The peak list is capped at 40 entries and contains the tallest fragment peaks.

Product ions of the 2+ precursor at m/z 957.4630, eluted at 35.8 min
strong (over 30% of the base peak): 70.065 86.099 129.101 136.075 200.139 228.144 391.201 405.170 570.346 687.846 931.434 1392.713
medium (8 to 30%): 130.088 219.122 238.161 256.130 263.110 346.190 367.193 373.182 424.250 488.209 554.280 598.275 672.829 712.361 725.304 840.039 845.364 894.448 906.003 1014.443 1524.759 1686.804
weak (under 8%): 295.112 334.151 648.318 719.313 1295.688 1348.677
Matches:
#1 NLYMPWTNVFDAALMK 0.90
Calculated mass: 1912.9216 Da | Precursor error: -5.3 ppm | Taxon: Apis mellifera | Residues the ladder does not order: N1-L2, W6-N8, V9-F10, D11-K16
Peak assignments: 70.065 is P immonium, 86.099 is L/I immonium, 129.101 is y1-H2O, 130.088 is y1-NH3, 136.075 is Y immonium, 200.139 is a2, 228.144 is b2, 295.112 is int YM, 373.182 is b3-H2O, 391.201 is b3, 648.318 is y6, 687.846 is y12-H2O++, 894.448 is y8, 1295.688 is y11, 1392.713 is y12, 1686.804 is y14

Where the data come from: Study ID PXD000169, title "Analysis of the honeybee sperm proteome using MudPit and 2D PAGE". The sample comes from Apis mellifera. Conditions of this sample: material: sperm; time: adult male, 2-3 weeks after emergence; method: MudPIT, strong cation exchange then C18, Agilent QTOF. Protease used: trypsin.